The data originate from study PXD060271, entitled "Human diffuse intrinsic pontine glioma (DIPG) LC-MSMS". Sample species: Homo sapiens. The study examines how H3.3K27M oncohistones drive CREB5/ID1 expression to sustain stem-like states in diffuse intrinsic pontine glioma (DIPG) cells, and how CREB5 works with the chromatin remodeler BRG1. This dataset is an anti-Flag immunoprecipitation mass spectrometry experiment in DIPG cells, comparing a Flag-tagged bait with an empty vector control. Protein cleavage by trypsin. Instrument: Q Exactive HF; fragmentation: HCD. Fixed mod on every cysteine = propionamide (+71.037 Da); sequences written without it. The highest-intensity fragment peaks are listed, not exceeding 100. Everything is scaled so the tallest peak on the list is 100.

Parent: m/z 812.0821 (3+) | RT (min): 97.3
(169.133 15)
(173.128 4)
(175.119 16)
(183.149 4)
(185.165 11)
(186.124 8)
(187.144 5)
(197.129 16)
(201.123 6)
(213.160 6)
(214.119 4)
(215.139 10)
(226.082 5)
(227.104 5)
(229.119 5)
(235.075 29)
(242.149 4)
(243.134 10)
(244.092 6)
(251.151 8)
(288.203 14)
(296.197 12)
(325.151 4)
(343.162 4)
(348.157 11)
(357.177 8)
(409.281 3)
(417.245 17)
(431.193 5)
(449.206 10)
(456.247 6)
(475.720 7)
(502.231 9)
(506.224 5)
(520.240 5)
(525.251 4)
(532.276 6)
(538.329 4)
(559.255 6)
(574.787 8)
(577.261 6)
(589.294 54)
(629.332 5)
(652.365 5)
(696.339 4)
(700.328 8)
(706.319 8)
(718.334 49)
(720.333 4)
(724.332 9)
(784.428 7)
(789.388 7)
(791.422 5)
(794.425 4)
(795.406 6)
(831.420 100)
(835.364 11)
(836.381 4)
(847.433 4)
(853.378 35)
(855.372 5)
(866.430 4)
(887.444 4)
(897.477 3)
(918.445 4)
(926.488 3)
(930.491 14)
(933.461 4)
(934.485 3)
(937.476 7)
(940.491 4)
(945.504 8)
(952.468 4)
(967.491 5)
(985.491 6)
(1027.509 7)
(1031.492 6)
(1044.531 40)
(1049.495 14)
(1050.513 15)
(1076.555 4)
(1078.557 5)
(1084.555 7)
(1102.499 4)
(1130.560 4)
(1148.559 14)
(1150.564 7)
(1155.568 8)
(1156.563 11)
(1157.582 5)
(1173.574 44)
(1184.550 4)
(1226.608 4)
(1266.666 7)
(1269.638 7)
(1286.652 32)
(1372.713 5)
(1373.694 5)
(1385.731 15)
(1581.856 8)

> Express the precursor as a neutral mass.
2433.224 Da, calculated as (m/z − 1.00728) × 3.

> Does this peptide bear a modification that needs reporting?
Yes, list oxidation on M2.

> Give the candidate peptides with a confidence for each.
SM(ox)ITAGFEPVVIENVLEGDELR
Assignment confidence: 0.99

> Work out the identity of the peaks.
175.119  y1 +R
288.203  y2 +L
417.245  y3 +E
532.276  y4 +D
589.294  y5 +G
718.334  y6 +E
831.420  y7 +L
930.491  y8 +V
1044.531  y9 +N
1173.574  y10 +E
1286.652  y11 +I
1385.731  y12 +V
1581.856  y14 +PV
791.422  y14 2+
235.075  b2 +SM(ox)
348.157  b3 +I
449.206  b4 +T
520.240  b5 +A
577.261  b6 +G
724.332  b7 +F
853.378  b8 +E
1049.495  b10 +PV
1148.559  b11 +V
700.328  y6-H2O
1027.509  y9-NH3
1155.568  y10-H2O
1156.563  y10-NH3
1269.638  y11-NH3
847.433  y15-NH3 2+
431.193  b4-H2O
456.247  b5-CH4SO
502.231  b5-H2O
559.255  b6-H2O
706.319  b7-H2O
835.364  b8-H2O
1031.492  b10-H2O
1130.560  b11-H2O
696.339  a7
169.133  int(PV-CO)
185.165  int(VI-CO)
186.124  int(NV-CO)
187.144  int(IT-CO)
197.129  int(PV)
213.160  int(VI)
214.119  int(NV)
215.139  int(IT)
226.082  int(EN-H2O)
227.104  int(EP)
243.134  int(IE)
244.092  int(EN)
296.197  int(PVV)
325.151  int(ENV-H2O)
343.162  int(ENV)
357.177  int(IEN)
409.281  int(PVVI)
652.365  int(PVVIEN)